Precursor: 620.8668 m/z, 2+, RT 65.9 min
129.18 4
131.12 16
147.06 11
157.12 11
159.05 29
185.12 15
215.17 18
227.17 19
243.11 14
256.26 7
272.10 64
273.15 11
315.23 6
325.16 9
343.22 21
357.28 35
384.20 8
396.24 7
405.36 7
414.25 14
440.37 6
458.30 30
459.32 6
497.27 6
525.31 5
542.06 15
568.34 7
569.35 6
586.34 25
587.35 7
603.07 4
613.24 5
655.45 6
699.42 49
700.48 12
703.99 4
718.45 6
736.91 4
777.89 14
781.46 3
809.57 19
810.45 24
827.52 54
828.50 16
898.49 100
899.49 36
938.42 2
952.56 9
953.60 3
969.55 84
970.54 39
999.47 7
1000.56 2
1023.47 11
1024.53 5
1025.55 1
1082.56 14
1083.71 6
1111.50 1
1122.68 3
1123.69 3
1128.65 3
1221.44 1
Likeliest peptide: SALAAQLQTPIK 99%
Mods: none
Formula: C55H97N15O17
Calculated mass: 1239.7187 Da
Error: +0.3 ppm
Bonds covered: 9 of 11
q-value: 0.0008
From protein: Vitellogenin 2 (vtg2, Q1MTC4)
Protein positions: 97-108
Measured neutral mass: 1239.719 Da
Order taken from the database: S1-A2, P10-I11
Annotated peaks:
  898.49 y8+
  969.55 y9+
  272.10 b3+
  827.52 y7+
  699.42 y6+
  970.54 y9+ 13C
  899.49 y8+ 13C
  357.28 y3+
  458.30 y4+
  159.05 b2+
  586.34 y5+
  810.45 y7-NH3+
  343.22 b4+
  131.12 a2+
  828.50 y7+ 13C
  542.06 y10++
  243.11 y2-NH3+
  414.25 b5+
  1082.56 y10+
  700.48 y6+ 13C
  147.06 y1+
  952.56 y9-NH3+
  325.16 b4-H2O+
  405.36 y7-H2O++
  396.24 b5-H2O+
  587.35 y5+ 13C
  315.23 a4+
  655.45 b7+
  440.37 y4-H2O+
  1083.71 y10+ 13C
  459.32 y4+ 13C
  525.31 b6-NH3+
  129.18 y1-H2O+

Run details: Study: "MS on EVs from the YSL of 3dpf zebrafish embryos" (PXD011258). Sample origin: Danio rerio. Sample details: material: extracellular vesicles. The protease used was trypsin. The measurements used LTQ Orbitrap as the mass spectrometer and HCD for fragmentation. Fragment tolerance: 0.5 m/z.